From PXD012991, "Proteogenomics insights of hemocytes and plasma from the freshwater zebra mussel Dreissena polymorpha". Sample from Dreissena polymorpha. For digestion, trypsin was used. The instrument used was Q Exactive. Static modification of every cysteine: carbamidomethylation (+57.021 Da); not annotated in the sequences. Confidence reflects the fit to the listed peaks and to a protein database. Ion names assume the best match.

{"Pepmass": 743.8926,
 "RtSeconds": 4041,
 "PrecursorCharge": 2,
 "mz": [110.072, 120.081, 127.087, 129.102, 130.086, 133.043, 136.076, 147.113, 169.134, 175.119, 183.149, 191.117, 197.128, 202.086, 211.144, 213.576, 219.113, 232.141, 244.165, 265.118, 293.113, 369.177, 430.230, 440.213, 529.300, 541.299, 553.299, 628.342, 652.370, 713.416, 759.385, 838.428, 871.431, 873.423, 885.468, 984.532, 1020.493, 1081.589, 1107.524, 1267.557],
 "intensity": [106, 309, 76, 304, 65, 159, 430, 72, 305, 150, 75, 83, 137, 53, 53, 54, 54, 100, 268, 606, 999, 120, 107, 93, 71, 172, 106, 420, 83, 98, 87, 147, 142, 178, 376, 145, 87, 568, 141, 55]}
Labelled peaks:
y1-H2O: 129.102
y1-NH3: 130.086
imm Y: 136.076
y1: 147.113
int(PV-CO): 169.134
int(IP-CO): 183.149
int(PV): 197.128
int(IP): 211.144
y2: 244.165
a2: 265.118
b2: 293.113
int(PVGD): 369.177
y4: 430.230
int(PVGDA): 440.213
y5: 529.300
y11^2: 541.299
int(PVGDAL): 553.299
y7: 713.416
y9: 885.468
y10: 984.532
y11: 1081.589
Match: YEIPVGDALVGEPK - very strong
Theoretical neutral mass: 1485.7715 Da; Precursor mass error: -0.6 ppm; Share of listed intensity explained: 68%; Cleavages seen: 9 of 13; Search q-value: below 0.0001; Protein match: Uncharacterized protein (DPMN_094366, A0A9D4R1W3); Protein positions: 61-74; Species: Dreissena polymorpha; Measured neutral mass: 1485.771 Da; Residues whose order the peaks leave open: Y1-E2, G6-D7, A8-L9, G11-E12